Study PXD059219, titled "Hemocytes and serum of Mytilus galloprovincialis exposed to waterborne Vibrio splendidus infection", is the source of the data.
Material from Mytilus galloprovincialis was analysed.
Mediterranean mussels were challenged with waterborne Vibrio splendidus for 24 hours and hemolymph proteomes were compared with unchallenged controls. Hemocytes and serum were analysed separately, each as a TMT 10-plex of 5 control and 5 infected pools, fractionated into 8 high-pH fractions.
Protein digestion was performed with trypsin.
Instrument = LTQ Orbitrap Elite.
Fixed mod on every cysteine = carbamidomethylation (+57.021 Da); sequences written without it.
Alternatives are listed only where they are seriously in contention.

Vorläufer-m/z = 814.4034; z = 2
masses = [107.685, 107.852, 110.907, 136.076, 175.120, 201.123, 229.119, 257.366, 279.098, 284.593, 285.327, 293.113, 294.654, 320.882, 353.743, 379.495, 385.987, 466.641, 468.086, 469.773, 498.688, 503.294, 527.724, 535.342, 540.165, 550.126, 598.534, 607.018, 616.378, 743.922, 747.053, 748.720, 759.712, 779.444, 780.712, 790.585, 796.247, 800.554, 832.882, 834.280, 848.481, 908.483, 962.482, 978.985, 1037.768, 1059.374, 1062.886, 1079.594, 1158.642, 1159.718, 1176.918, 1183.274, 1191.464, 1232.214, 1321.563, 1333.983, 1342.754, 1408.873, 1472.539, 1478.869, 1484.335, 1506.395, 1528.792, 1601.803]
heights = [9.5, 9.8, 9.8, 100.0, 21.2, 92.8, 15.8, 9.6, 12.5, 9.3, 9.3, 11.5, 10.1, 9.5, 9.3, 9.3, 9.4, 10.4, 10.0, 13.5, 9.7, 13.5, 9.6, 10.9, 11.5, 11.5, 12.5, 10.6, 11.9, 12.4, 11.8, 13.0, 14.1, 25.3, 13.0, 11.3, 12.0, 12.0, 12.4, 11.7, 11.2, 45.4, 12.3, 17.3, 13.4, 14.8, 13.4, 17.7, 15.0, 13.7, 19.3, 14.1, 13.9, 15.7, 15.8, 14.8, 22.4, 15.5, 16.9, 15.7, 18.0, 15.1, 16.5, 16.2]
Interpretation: DIYDNVEYLASLGR
Posterior probability: 90%
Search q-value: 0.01
Source protein: Flotillin (MGAL_10B055719, A0A8B6CV11)
Protein positions: 156-169
What each peak is: 136.076 Imm-Y | 175.120 y(1) | 201.123 a(2) | 229.119 b(2) | 503.294 y(5) | 616.378 y(6) | 779.444 y(7) | 908.483 y(8)